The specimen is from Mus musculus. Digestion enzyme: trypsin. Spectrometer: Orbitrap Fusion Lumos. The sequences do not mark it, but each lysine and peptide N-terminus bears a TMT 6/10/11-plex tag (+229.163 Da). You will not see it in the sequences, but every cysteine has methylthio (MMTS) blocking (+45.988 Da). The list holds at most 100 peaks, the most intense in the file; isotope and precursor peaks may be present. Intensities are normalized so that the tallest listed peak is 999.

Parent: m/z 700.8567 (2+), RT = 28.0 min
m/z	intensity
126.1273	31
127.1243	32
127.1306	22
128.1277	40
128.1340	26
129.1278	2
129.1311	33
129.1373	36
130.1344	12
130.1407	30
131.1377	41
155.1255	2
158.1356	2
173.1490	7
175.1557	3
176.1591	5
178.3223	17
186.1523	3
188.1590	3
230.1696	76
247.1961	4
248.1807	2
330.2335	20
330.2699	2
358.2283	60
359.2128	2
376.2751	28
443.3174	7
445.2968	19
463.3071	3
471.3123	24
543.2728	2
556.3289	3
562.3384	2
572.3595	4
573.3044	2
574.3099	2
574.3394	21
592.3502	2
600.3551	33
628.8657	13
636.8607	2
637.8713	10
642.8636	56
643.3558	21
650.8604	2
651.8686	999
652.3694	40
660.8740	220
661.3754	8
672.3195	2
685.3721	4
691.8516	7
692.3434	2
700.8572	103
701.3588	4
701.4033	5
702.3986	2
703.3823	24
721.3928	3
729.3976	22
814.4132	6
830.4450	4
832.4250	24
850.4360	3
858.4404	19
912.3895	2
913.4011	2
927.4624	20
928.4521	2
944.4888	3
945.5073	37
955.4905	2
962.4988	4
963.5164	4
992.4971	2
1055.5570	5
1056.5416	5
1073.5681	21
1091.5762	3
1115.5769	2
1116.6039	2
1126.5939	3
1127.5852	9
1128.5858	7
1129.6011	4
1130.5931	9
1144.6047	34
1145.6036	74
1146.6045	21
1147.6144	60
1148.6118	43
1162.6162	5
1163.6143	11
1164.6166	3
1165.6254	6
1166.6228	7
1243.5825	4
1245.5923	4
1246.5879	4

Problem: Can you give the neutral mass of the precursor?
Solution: That works out to 1399.699 Da: (m/z − 1.00728) × 2.

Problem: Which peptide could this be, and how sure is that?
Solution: QLEEES[Phospho]K, 0.99

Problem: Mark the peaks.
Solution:
m/z 126.1273: tag reporter
m/z 127.1243: tag reporter
m/z 127.1306: tag reporter
m/z 128.1277: tag reporter
m/z 128.1340: tag reporter
m/z 129.1278: tag reporter
m/z 129.1311: tag reporter
m/z 129.1373: tag reporter
m/z 130.1344: tag reporter
m/z 130.1407: tag reporter
m/z 131.1377: tag reporter
m/z 230.1696: cleaved tag
m/z 330.2335: a1
m/z 358.2283: b1
m/z 376.2751: y1
m/z 443.3174: a2
m/z 445.2968: y2-H3PO4
m/z 471.3123: b2
m/z 543.2728: y2
m/z 572.3595: a3
m/z 574.3394: y3-H3PO4
m/z 600.3551: b3
m/z 651.8686: p-H3PO4²⁺
m/z 652.3694: p-H3PO4²⁺ isotope
m/z 672.3195: y3
m/z 691.8516: p-H2O²⁺
m/z 692.3434: p-NH3²⁺
m/z 700.8572: p²⁺
m/z 701.3588: p²⁺ isotope
m/z 701.4033: a4
m/z 703.3823: y4-H3PO4
m/z 729.3976: b4
m/z 830.4450: a5
m/z 832.4250: y5-H3PO4
m/z 858.4404: b5
m/z 912.3895: y5-H2O
m/z 927.4624: b6-H3PO4
m/z 945.5073: y6-H3PO4

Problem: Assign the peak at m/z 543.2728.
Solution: m/z 543.2728 is y2: the last 2 residues (SK), charge 1+.

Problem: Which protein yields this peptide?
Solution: Myosin-4 (Myh4, Q5SX39), residues 1322 to 1328; the same sequence is also encoded elsewhere (other genes: 1).

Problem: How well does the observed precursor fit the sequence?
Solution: Taking 700.8574 as the calculated m/z, the error equals -0.9 ppm.